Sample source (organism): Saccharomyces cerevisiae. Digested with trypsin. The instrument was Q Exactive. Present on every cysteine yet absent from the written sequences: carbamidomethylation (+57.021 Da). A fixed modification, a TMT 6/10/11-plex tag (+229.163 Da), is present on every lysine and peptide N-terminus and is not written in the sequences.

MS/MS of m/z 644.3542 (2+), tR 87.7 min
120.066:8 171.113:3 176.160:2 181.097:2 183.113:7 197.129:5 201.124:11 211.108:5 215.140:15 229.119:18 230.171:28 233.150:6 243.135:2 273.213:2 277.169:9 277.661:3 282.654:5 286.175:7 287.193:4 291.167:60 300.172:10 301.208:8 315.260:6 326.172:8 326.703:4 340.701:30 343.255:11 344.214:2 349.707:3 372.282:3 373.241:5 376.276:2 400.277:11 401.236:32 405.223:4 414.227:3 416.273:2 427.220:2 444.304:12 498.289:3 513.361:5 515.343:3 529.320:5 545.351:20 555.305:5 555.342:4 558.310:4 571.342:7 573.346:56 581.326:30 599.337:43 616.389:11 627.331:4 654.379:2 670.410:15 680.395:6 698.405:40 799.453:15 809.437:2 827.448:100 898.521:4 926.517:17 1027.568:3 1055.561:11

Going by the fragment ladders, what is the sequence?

The 2+ precursor ion, m/z 644.3542, has neutral mass 1286.694 Da.

b series | from N-terminus | start H+ (1.007):
b1 287.193: +286.186 = G with the terminal +229.16
b2 401.236: +114.043 = N
b3 498.289: +97.053 = P
b4 599.337: +101.048 = T
b5 698.405: +99.068 = V
b6 827.448: +129.043 = E
b7 926.517: +99.069 = V
b8 1055.561: +129.044 = E
Subtracting water and the last b ion from MH+: 214.13 = possibly L/I + T (order not shown)

Together the steps give GNPTVEVE<214.13>, with each open stretch written as its mass.

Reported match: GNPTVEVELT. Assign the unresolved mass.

LT accounts for the 214.13 gap (calc. 214.132).
Total: 1286.692 Da calculated, 1286.694 Da from the precursor.

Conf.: 99%
Fragment annotation:
- y1, 120.066
- int(TV-H2O), 183.113
- int(TV), 201.124
- int(VE-H2O), 211.108
- y2-H2O, 215.140
- int(VE), 229.119
- cleaved tag, 230.171
- y2, 233.150
- int(EL), 243.135
- b1, 287.193
- a2, 373.241
- b2, 401.236
- int(PTVE), 427.220
- b3, 498.289
- a4, 571.342
- b4-H2O, 581.326
- b4, 599.337
- a5, 670.410
- b5-H2O, 680.395
- b5, 698.405
- a6, 799.453
- b6-H2O, 809.437
- b6, 827.448
- a7, 898.521
- b7, 926.517
- a8, 1027.568
- b8, 1055.561